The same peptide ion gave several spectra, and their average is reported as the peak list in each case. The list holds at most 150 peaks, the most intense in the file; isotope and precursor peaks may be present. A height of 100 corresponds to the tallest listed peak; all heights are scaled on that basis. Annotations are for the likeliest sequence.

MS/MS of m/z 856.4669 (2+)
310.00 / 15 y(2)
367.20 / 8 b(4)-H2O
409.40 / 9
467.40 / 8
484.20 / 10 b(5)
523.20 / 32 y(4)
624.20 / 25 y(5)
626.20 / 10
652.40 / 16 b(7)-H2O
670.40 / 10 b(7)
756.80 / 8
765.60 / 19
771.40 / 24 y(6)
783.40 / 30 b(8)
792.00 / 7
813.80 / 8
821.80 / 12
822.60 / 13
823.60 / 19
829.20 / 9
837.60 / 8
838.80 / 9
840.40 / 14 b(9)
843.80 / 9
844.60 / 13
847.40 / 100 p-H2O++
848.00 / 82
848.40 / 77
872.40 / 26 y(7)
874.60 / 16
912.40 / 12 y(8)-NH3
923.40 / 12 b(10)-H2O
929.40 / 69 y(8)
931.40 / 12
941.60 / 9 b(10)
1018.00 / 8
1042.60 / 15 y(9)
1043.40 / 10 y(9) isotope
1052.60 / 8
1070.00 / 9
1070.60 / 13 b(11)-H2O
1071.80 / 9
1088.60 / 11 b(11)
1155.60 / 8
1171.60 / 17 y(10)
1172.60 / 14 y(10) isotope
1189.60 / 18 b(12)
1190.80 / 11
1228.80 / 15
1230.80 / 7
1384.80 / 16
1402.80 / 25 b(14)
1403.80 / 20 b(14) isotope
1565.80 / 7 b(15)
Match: SILAVGELGTFTNVYK
How sure: near certain, 99%
Not ruled out: none found
Molecular formula: C79H126N18O24
Matched intensity: 56%
Backbone bonds with an ion: 10 of 15
Residues the ladder does not order: S1-V5, N13-V14

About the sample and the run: The sample was prepared from Danio rerio. Fragmentation: CID. Low-resolution MS/MS; allow 0.5 m/z on fragment masses.